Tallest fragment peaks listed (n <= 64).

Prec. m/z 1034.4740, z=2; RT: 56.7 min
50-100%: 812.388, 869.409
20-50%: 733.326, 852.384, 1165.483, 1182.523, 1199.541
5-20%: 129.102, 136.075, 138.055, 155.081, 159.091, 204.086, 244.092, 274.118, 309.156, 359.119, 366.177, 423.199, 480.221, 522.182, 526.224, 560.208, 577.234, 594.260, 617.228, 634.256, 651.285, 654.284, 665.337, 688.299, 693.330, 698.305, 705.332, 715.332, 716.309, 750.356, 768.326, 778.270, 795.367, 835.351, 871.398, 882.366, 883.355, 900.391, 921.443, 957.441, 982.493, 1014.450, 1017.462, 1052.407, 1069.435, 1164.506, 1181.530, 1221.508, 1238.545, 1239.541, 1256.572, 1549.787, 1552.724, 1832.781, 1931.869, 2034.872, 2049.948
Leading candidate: QNGKDQNDWIGPPNNNGVT
P(correct): 90%
Competing matches: none in contention
Elemental formula: C86H130N28O32 | Cleavages seen: 4 of 18
Peak assignments:
715.332	y7
812.388	y8
869.409	y9
982.493	y10
1199.541	b10
1256.572	b11
698.305	y7-NH3
795.367	y8-NH3
852.384	y9-NH3
526.224	b5-NH3
654.284	b6-NH3
768.326	b7-NH3
882.366	b8-H2O
883.355	b8-NH3
1069.435	b9-NH3
1181.530	b10-H2O
1182.523	b10-NH3
1238.545	b11-H2O
1239.541	b11-NH3
1832.781	b17-NH3
1931.869	b18-NH3
155.081	int(GP)
244.092	int(DQ)
309.156	int(PPN)
366.177	int(GPPN)
423.199	int(PPNN)
594.260	int(PPNNNG)
159.091	imm W

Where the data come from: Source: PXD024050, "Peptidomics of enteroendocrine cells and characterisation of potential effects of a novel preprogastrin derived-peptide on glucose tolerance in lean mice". The sample is from Mus musculus. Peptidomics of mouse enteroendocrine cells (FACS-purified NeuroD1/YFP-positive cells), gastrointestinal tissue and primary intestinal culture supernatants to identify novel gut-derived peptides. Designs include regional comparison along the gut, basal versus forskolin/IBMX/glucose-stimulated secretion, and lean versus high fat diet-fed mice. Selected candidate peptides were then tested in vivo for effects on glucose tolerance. Which protease was used? None; the peptides were measured undigested. Instrument for these spectra: Q Exactive.